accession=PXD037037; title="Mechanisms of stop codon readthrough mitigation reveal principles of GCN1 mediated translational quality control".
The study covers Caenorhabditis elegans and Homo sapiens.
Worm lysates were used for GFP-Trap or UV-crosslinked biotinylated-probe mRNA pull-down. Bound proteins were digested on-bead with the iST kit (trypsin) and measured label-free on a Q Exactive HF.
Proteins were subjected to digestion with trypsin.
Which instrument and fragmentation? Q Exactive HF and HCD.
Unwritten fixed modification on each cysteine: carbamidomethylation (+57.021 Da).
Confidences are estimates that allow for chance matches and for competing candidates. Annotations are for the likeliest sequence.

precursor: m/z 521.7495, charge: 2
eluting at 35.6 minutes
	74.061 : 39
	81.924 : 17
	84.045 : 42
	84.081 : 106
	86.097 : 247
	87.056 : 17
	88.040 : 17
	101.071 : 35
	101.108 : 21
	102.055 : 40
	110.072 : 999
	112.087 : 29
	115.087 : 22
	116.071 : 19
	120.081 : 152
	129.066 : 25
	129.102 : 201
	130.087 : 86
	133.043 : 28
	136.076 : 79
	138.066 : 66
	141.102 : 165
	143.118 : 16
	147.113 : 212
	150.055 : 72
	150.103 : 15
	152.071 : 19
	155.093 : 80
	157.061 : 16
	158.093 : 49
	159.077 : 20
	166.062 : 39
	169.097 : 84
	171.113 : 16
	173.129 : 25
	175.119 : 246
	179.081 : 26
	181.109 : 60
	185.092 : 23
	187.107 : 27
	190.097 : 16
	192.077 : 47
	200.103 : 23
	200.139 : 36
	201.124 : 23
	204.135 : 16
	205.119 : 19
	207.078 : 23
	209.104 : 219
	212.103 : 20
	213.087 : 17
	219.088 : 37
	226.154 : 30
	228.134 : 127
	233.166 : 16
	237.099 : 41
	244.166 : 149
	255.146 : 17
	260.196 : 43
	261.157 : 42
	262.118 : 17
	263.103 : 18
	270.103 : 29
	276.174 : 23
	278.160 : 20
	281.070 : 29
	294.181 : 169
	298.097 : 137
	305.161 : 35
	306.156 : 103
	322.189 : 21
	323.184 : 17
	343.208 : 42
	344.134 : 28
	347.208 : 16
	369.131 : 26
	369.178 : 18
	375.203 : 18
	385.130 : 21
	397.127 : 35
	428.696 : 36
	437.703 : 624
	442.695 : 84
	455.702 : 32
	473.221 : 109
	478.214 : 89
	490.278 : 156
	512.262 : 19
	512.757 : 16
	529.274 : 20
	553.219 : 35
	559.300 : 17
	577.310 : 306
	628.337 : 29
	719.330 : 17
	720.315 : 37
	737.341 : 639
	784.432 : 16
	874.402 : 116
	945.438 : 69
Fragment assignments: 110.072 (Imm-H); 737.341 (y6+); 437.703 (y7++); 577.310 (y5+); 175.119 (y1+); 209.104 (int AH); 141.102 (a2+); 490.278 (y4+); 120.081 (Imm-F); 298.097 (int HC); 874.402 (y7+); 473.221 (y8++); 306.156 (b3+); 169.097 (b2+); 945.438 (y8+); 181.109 (int AH-CO); 158.093 (y1-NH3+); 720.315 (y6-NH3+); 428.696 (y7-H2O++); 553.219 (b5+); 305.161 (y2-NH3+); 270.103 (int HC-CO); 112.087 (Imm-R-NH3); 133.043 (Imm-C(cam)); 369.131 (int AHC); 185.092 (int SP); 322.189 (y2+); 385.130 (int HCS); 278.160 (a3+); 369.178 (y6++); 559.300 (y5-H2O+); 719.330 (y6-H2O+)
Candidate peptides:
1) PAHCSPAFR (99%)
Formula: C45H67N15O12S
Calculated monoisotopic mass: 1041.4814 Da
Precursor error: +2.9 ppm
Intensity explained: 60%
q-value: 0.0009
Precursor neutral mass: 1041.484 Da
Peptide ends: one end was not made by the enzyme